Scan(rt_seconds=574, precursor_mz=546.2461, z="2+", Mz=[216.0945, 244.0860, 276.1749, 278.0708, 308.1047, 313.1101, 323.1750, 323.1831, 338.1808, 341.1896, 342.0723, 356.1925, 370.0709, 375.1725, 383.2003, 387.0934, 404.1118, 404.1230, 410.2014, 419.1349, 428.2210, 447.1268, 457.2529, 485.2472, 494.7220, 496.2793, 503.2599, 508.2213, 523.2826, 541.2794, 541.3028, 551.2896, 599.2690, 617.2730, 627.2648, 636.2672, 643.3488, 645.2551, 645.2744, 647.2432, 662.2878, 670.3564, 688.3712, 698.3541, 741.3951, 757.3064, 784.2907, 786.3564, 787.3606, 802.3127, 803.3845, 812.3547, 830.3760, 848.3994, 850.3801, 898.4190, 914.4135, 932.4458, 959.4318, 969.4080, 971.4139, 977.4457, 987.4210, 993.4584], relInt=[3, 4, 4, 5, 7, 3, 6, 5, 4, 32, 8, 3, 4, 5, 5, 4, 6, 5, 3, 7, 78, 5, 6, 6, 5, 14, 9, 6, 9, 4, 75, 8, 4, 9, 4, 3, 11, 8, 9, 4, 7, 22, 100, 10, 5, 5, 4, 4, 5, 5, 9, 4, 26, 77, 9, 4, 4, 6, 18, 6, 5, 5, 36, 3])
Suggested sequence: NEC[+57.0215]FLSH[+57.0215]K - more likely than not, 70%
Precursor neutral mass: 1090.478 Da
Marked peaks: 688.3712 [y5]; 428.2210 [y3]; 848.3994 [y6]; 541.3028 [y4]; 341.1896 [y2]; 670.3564 [y5-H2O]; 959.4318 [y7-H2O]; 308.1047 [C[+57.0215]F internal]; 508.2213 [C[+57.0215]FLS internal]; 404.1230 [b3]; 977.4457 [y7]; 647.2432 [b5-NH3]; 387.0934 [b3-NH3]; 216.0945 [a2]

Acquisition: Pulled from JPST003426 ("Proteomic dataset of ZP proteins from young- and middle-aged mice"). The sample comes from Mus musculus. Zona pellucida isolated from MII oocytes. The sample: material: zona pellucida from MII oocytes. For digestion, trypsin was used.